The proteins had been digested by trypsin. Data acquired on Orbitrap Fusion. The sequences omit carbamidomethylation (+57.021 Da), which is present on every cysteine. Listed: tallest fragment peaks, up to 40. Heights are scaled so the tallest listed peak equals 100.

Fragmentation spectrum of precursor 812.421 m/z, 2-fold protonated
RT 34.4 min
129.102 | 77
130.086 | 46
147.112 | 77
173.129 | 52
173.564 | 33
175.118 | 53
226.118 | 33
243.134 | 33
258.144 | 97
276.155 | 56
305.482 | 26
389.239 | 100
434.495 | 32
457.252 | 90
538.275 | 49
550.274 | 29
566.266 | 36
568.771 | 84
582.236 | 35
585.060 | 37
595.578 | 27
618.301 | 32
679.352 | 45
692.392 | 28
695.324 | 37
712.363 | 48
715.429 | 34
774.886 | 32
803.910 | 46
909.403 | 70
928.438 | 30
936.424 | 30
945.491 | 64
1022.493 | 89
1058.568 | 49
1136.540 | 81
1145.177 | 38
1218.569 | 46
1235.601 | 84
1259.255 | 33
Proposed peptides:
1. SLNNHLDDLNVLEK: 99%
Modified residues: none; Calculated mass: 1622.8264 Da; Cleavages seen: 9 of 13; Order taken from the database: S1-L2, N3-H5
Annotated peaks:
389.24: y_3+
258.14: y_2-H2O+
1022.49: b_9+
568.77: b_10++
1235.60: b_11+
1136.54: b_10+
147.11: y_1+
129.10: y_1-H2O+
909.40: b_8+
945.49: y_8+
276.16: y_2+
173.13: a_2+
1058.57: y_9+
538.28: a_5+
712.36: y_12++
130.09: y_1-NH3+
1218.57: b_11-NH3+
803.91: precursor-NH3++
679.35: b_6+
566.27: b_5+
715.43: y_6+
243.13: int LE
618.30: b_11++